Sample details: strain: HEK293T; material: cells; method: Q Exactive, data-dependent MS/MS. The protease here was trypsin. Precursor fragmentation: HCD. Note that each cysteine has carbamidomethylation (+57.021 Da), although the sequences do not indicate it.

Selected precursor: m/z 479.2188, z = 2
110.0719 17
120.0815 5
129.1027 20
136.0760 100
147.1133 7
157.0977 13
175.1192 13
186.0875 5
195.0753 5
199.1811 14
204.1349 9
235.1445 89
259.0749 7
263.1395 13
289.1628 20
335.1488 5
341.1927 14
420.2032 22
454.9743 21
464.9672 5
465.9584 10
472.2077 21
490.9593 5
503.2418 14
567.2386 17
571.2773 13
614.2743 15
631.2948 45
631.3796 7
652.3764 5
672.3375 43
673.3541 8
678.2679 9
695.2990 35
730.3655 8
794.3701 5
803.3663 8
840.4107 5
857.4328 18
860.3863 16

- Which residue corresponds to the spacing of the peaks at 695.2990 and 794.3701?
  Observed 99.0711, residue mass 99.0684, matched to valine (V).

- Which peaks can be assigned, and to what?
  * 175.1192 = y1 +R
* 289.1628 = y3 +GG
* 420.2032 = y4 +M
* 567.2386 = y5 +M[Oxidation]
* 695.2990 = y6 +Q
* 794.3701 = y7 +V
* 263.1395 = b2 +YV
* 503.2418 = y5-CH4SO
* 631.2948 = y6-CH4SO
* 678.2679 = y6-NH3
* 730.3655 = y7-CH4SO
* 235.1445 = a2
* 136.0760 = imm Y

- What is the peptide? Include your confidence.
  YVQM[Oxidation]MGGR (confidence 95%)

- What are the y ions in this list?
  y1, y3, y4, y5, y6 and y7.

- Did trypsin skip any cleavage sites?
  None.

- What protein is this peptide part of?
  DNA topoisomerase 2-binding protein 1 (TOPBP1, Q92547), residues 127 to 134.